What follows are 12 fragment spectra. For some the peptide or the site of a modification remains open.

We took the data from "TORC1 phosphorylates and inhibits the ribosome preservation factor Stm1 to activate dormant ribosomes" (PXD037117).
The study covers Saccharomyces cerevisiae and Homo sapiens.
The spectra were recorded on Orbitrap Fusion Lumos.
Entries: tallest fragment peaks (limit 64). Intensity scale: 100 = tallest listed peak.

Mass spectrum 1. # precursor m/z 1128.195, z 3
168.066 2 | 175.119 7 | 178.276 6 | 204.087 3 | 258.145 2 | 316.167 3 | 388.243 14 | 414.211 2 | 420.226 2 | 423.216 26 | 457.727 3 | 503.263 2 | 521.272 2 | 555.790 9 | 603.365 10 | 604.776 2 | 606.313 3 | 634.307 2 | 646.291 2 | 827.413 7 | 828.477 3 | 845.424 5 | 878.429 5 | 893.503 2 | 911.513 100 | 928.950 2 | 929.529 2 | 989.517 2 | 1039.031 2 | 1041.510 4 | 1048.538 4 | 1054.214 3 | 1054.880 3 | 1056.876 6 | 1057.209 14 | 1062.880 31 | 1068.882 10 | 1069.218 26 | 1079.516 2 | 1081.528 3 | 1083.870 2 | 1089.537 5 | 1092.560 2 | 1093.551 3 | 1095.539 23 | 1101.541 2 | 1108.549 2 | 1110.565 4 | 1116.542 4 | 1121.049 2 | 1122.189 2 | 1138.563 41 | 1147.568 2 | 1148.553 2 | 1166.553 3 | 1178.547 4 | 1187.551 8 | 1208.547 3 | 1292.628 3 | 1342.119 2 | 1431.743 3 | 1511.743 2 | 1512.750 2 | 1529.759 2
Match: not identified

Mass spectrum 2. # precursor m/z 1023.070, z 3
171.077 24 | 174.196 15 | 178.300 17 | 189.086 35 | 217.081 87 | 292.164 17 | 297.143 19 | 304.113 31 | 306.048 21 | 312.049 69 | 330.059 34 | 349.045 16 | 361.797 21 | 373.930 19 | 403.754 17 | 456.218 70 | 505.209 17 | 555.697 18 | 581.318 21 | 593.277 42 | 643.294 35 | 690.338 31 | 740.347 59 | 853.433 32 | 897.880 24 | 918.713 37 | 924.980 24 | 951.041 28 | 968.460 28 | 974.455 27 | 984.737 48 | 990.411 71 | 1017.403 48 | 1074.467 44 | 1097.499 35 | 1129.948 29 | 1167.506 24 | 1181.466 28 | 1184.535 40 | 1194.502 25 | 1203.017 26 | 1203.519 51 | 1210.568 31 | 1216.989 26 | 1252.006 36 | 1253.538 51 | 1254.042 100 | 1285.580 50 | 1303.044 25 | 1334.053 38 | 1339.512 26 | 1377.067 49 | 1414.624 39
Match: SESC[Carbamidomethyl]TAADERS[Phospho]YSEETSEDIFHGHDK (0.60) / SESC[Carbamidomethyl]TAADERSYS[Phospho]EETSEDIFHGHDK (0.35)
These differ only in where the modification sits.
Fragment ions (best match): 456.218 is y4, 593.277 is y5, 297.143 is y5 2+, 740.347 is y6, 853.433 is y7, 968.460 is y8, 1097.499 is y9, 1184.535 is y10, 1285.580 is y11, 643.294 is y11 2+, 1414.624 is y12, 1252.006 is y21 2+, 951.041 is y24 3+, 217.081 is b2, 304.113 is b3, 1167.506 is y10-NH3, 1074.467 is y18-H3PO4 2+, 1203.017 is y21-H3PO4 2+, 1253.538 is y22-H3PO4 2+, 1377.067 is y24-H3PO4 2+, 1339.512 is b12-H3PO4, 189.086 is a2, 990.411 is parent-H3PO4 3+, 1203.519 is y21-H3PO4 2+ isotope, 1254.042 is y22-H3PO4 2+ isotope

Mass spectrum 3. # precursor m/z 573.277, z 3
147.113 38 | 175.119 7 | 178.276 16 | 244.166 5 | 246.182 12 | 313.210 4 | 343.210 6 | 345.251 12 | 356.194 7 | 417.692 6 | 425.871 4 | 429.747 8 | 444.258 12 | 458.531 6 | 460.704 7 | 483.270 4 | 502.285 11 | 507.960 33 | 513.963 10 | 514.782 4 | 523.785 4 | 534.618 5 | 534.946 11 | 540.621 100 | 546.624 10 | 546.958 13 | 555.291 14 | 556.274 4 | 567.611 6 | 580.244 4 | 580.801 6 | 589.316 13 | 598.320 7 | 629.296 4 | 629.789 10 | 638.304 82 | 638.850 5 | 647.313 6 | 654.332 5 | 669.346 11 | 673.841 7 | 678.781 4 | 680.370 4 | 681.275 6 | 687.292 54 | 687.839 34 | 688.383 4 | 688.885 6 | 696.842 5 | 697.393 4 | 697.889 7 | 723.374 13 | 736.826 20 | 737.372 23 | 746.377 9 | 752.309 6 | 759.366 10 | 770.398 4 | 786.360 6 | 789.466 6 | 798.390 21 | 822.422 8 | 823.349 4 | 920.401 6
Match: unassigned

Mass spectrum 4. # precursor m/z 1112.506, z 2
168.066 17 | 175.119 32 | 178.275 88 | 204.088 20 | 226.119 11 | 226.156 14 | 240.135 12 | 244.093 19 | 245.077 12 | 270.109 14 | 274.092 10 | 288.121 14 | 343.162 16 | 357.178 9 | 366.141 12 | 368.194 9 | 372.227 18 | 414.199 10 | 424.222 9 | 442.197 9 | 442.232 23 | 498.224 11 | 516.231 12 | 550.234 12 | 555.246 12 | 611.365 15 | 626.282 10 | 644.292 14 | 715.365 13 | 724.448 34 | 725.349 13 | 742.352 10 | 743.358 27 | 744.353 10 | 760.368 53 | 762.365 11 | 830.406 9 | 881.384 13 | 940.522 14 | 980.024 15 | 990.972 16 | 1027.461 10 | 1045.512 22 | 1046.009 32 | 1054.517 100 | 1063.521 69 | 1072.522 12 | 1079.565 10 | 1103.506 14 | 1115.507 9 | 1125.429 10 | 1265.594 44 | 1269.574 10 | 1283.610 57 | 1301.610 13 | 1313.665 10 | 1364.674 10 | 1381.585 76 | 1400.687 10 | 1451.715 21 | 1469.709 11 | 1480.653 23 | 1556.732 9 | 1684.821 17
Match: KPTDGASSS[Phospho]NC[Carbamidomethyl]VTDISHLVR (0.60) / KPTDGASS[Phospho]SNC[Carbamidomethyl]VTDISHLVR (0.20) / KPTDGAS[Phospho]SSNC[Carbamidomethyl]VTDISHLVR (0.15)
These differ only in where the modification sits.
Fragment ions (best match): 175.119 is y1, 611.365 is y5, 724.448 is y6, 940.522 is y8, 1313.665 is y11, 1480.653 is y12, 226.156 is b2, 442.232 is b4, 744.353 is b8, 1469.709 is y13-H3PO4, 1684.821 is y16-H3PO4, 424.222 is b4-H2O, 644.292 is b13-H3PO4 2+, 1063.521 is parent-H3PO4 2+, 1103.506 is parent-H2O 2+, 244.093 is int. DGA, 442.197 is int. PTDGA

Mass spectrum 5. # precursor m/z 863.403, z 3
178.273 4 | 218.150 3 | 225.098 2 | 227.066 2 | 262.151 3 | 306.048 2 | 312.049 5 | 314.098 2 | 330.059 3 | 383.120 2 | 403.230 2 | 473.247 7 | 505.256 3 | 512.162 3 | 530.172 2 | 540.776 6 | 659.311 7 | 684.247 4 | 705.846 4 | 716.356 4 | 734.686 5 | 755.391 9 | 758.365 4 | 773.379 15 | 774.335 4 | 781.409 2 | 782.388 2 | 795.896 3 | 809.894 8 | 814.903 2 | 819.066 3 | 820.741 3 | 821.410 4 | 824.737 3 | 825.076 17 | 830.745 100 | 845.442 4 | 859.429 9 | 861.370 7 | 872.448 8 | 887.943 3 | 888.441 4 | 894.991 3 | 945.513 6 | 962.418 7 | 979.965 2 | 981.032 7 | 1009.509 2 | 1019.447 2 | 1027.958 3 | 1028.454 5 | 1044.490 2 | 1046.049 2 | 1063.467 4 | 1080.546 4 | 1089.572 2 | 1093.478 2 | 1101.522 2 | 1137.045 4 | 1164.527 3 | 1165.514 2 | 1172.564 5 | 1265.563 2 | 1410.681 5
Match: [Acetyl]-SDS[Phospho]SEATVKRPLDAHVGPSENAAK (0.45) / [Acetyl]-S[Phospho]DSSEATVKRPLDAHVGPSENAAK (0.30) / [Acetyl]-SDSS[Phospho]EATVKRPLDAHVGPSENAAK (0.25)
These differ only in where the modification sits.
Fragment ions (best match): 218.150 is y2, 403.230 is y4, 716.356 is y7, 773.379 is y8, 872.448 is y9, 1009.509 is y10, 505.256 is y10 2+, 1080.546 is y11, 540.776 is y11 2+, 781.409 is y15 2+, 894.991 is y17 2+, 945.513 is y18 2+, 981.032 is y19 2+, 1172.564 is y22 2+, 227.066 is b2-H2O, 314.098 is b3-H3PO4, 530.172 is b5-H3PO4, 1410.681 is b13-H3PO4, 705.846 is b13-H3PO4 2+, 809.894 is b15-H3PO4 2+, 859.429 is b16-H3PO4 2+, 887.943 is b17-H3PO4 2+, 1101.522 is b21-H3PO4 2+, 1137.045 is b22-H3PO4 2+, 830.745 is parent-H3PO4 3+, 888.441 is b17-H3PO4 2+ isotope

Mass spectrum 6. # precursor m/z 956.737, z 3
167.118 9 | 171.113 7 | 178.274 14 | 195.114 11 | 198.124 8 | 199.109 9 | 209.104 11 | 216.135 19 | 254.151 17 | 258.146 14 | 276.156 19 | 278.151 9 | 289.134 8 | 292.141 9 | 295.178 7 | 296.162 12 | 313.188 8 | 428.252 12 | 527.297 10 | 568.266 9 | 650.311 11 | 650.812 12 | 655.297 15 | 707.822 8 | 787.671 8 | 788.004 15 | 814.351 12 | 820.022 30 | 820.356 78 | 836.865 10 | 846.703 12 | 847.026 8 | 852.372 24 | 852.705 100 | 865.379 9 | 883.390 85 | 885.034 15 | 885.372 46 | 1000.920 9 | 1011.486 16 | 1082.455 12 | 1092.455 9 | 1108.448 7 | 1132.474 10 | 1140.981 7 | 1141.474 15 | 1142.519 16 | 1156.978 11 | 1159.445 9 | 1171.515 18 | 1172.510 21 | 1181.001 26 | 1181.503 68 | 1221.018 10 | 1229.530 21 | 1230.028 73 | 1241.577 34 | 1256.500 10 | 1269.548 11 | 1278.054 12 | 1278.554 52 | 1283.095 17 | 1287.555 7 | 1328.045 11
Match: SKPPPTYES[Phospho]EEEDKC[Carbamidomethyl]KPMSYEEK (0.70) / SKPPPT[Phospho]YESEEEDKC[Carbamidomethyl]KPMSYEEK (0.30)
These differ only in where the modification sits.
Fragment ions (best match): 276.156 is y2, 568.266 is y4, 655.297 is y5, 883.390 is y7, 1011.486 is y8, 1171.515 is y9, 650.311 is y10 2+, 707.822 is y11 2+, 836.865 is y13 2+, 885.034 is y21 3+, 216.135 is b2, 313.188 is b3, 254.151 is b5 2+, 258.146 is y2-H2O, 865.379 is y7-H2O, 1132.474 is y18-H3PO4 2+, 1181.001 is y19-H3PO4 2+, 1229.530 is y20-H3PO4 2+, 1278.054 is y21-H3PO4 2+, 198.124 is b2-H2O, 199.109 is b2-NH3, 295.178 is b3-H2O, 296.162 is b3-NH3, 167.118 is int. PP-CO, 195.114 is int. PP, 289.134 is int. KC[Carbamidomethyl], 650.812 is y10 2+ isotope, 1172.510 is y9 isotope, 1181.503 is y19-H3PO4 2+ isotope

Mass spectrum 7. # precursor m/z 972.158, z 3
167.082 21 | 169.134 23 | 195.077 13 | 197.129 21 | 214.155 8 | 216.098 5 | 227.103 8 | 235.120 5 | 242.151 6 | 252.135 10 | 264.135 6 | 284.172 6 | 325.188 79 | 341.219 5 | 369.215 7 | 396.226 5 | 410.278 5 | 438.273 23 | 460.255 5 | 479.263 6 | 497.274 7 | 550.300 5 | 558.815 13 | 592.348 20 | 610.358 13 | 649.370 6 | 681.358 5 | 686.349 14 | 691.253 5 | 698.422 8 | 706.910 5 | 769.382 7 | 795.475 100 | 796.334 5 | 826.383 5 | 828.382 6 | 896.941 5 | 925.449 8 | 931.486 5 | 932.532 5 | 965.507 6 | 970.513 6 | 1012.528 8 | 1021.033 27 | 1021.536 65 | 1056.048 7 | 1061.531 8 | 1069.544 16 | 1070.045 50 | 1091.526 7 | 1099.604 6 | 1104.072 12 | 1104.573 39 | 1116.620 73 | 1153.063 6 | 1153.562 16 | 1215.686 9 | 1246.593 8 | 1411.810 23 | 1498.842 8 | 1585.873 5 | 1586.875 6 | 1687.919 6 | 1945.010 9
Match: ATPVQLPS[Phospho]PPC[Carbamidomethyl]TSSPVVPSHPPVQQVK (0.95)
Molecular formula: C126H205N34O41PS
Bond coverage: 12 of 26
Fragment ions: 698.422 is y6, 795.475 is y7, 932.532 is y8, 1116.620 is y10, 558.815 is y10 2+, 1215.686 is y11, 1411.810 is y13, 1498.842 is y14, 1585.873 is y15, 1021.033 is y19 2+, 1153.063 is y21 2+, 369.215 is b4, 497.274 is b5, 610.358 is b6, 550.300 is y10-NH3 2+, 649.370 is y12-NH3 2+, 1012.528 is y19-NH3 2+, 1104.072 is y21-H3PO4 2+, 252.135 is b3-H2O, 479.263 is b5-H2O, 592.348 is b6-H2O, 242.151 is a3, 341.219 is a4, 169.134 is int. PV-CO, 197.129 is int. PV, 235.120 is int. HP, 325.188 is int. PVQ, 438.273 is int. PVQL, 1586.875 is y15 isotope

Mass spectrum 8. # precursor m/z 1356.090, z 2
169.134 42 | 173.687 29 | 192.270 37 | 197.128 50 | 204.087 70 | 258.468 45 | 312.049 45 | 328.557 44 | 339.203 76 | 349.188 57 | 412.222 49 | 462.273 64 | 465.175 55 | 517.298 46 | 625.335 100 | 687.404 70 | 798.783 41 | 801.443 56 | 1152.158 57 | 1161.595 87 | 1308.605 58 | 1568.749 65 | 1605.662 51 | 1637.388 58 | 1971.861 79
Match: unknown

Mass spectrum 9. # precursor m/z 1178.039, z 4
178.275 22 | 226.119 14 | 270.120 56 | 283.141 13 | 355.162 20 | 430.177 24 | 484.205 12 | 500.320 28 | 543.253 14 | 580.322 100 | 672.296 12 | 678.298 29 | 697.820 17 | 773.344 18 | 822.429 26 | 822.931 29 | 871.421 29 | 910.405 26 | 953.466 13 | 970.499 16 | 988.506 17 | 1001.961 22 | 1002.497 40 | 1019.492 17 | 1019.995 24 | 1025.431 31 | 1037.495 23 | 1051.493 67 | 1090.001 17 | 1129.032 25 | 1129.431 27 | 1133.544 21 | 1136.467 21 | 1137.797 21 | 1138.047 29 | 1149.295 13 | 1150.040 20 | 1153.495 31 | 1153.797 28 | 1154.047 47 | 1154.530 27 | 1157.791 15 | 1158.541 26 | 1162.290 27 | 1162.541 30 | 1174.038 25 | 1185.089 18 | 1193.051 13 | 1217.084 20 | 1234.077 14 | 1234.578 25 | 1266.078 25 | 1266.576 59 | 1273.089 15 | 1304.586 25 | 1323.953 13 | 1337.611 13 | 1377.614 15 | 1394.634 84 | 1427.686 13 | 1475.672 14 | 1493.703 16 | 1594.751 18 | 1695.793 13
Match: unidentified

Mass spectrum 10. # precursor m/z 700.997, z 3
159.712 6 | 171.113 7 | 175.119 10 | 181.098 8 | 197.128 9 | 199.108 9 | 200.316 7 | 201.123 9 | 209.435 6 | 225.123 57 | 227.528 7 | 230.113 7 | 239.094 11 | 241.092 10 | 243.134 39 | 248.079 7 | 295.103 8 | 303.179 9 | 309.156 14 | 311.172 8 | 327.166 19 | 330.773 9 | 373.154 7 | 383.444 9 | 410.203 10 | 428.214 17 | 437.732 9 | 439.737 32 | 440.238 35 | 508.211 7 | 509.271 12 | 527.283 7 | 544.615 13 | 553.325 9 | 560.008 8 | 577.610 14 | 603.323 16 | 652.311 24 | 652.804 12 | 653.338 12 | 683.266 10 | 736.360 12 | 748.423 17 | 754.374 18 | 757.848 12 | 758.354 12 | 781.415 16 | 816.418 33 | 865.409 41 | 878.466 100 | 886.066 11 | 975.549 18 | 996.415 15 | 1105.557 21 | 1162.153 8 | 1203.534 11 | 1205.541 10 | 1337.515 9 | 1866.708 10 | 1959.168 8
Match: [Acetyl]-SLEPTQTVSGT[Phospho]PPMLHQR (0.60) / [Acetyl]-SLEPTQTVS[Phospho]GTPPMLHQR (0.40)
These differ only in where the modification sits.
Fragment ions (best match): 175.119 is y1, 303.179 is y2, 440.238 is y3, 553.325 is y4, 781.415 is y6, 878.466 is y7, 439.737 is y7 2+, 1203.534 is y10, 865.409 is y15 2+, 243.134 is b2, 1105.557 is y10-H3PO4, 653.338 is y12-H3PO4 2+, 757.848 is y13-NH3 2+, 816.418 is y15-H3PO4 2+, 225.123 is b2-H2O, 171.113 is int. PT-CO, 181.098 is int. PT-H2O, 199.108 is int. PT, 201.123 is int. TV, 230.113 is int. TQ, 309.156 is int. PTQ-H2O, 327.166 is int. PTQ, 428.214 is int. PTQT, 527.283 is int. PTQTV, 758.354 is y13-NH3 2+ isotope

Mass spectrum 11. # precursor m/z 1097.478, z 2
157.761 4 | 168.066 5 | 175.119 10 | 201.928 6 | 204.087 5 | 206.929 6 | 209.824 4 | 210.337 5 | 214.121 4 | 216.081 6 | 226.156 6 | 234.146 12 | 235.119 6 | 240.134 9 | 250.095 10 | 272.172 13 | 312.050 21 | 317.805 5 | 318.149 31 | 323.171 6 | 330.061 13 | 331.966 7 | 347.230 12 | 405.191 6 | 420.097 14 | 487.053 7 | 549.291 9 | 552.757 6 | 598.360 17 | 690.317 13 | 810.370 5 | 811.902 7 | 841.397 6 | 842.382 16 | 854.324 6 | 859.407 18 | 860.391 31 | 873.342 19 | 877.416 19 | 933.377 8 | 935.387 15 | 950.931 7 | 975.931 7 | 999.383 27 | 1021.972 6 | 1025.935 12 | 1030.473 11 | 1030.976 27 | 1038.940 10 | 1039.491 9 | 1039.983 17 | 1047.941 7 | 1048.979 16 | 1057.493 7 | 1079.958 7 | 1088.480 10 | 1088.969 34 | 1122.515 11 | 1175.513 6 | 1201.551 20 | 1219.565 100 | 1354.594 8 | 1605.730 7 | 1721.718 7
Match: no reliable match

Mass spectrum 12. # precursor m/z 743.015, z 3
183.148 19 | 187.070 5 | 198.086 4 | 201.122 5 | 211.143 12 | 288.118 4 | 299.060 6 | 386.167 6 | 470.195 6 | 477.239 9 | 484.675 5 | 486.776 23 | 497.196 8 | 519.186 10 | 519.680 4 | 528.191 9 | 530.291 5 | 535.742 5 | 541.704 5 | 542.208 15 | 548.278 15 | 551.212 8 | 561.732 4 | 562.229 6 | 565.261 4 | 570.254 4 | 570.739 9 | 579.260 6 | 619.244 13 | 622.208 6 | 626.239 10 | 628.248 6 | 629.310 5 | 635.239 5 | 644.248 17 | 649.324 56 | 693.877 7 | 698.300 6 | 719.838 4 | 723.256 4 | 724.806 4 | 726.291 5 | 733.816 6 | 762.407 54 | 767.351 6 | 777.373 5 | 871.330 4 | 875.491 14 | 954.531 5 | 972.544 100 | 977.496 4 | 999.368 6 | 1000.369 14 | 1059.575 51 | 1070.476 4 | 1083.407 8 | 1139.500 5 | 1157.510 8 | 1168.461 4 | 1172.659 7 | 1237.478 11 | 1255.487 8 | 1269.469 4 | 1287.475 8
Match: HKNS[Phospho]FC[Carbamidomethyl]NSLSPILTATNSR (0.90) / HKNSFC[Carbamidomethyl]NS[Phospho]LSPILTATNSR (0.05)
These differ only in where the modification sits.
Molecular formula: C90H148N29O33PS
Bond coverage: 9 of 18
Fragment ions (best match): 477.239 is y4, 548.278 is y5, 649.324 is y6, 762.407 is y7, 875.491 is y8, 972.544 is y9, 486.776 is y9 2+, 1059.575 is y10, 530.291 is y10 2+, 1172.659 is y11, 484.675 is b7 2+, 528.191 is b8 2+, 1168.461 is b9, 1255.487 is b10, 628.248 is b10 2+, 954.531 is y9-H2O, 519.186 is b8-H2O 2+, 519.680 is b8-NH3 2+, 1070.476 is b9-H3PO4, 535.742 is b9-H3PO4 2+, 1157.510 is b10-H3PO4, 1237.478 is b10-H2O, 579.260 is b10-H3PO4 2+, 619.244 is b10-H2O 2+, 724.806 is b12-NH3 2+, 183.148 is int. PI-CO, 201.122 is int. SL, 211.143 is int. PI